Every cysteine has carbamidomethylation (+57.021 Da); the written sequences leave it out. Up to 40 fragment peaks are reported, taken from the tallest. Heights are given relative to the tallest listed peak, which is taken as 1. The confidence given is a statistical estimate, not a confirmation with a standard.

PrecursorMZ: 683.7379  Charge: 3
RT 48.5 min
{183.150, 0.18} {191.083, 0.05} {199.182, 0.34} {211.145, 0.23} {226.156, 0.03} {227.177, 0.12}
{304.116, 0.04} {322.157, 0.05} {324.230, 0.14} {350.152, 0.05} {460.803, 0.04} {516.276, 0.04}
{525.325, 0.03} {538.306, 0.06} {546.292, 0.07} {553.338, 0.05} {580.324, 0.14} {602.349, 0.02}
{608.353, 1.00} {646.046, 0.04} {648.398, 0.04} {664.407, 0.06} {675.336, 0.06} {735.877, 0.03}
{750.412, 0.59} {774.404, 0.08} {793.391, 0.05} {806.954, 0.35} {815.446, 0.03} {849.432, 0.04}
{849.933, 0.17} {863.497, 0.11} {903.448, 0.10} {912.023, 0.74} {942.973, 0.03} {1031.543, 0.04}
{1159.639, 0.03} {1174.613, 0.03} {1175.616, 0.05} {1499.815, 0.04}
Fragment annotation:
  183.150 internal LP-CO
  199.182 a2
  211.145 internal LP
  226.156 internal PK
  227.177 b2
  324.230 b3
  516.276 y8^2
  546.292 y4
  580.324 y9^2
  608.353 y15^3
  646.046 y16^3
  664.407 internal PILPKD
  675.336 y5
  750.412 y12^2
  774.404 y6
  806.954 y13^2
  863.497 y14^2
  903.448 y7
  912.023 y15^2
  1031.543 y8
  1159.639 y9
  1499.815 y12
Rank 1: LLPILPKDKKEVEIREE
Match probability: 0.99
Competing matches: nothing close
Mods: none
Molecular formula: C93H161N23O28
Calculated monoisotopic mass: 2048.1881 Da
Precursor error: +1.8 ppm
Explained intensity: 84%
Cleavages seen: 11 of 16
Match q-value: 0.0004
Source protein: Mannosyl-oligosaccharide 1,2-alpha-mannosidase IA (MAN1A1, P33908)
Organism: Homo sapiens
Measured neutral mass: 2048.192 Da
Peptide ends: one end was not made by the enzyme

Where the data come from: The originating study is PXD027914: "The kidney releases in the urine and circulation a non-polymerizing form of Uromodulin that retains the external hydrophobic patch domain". The sample derives from Homo sapiens. Conditions of this sample: method: Orbitrap Fusion Lumos, chymotrypsin digest, EThcD. Proteins were cut into peptides with chymotrypsin. Which fragmentation method? HCD.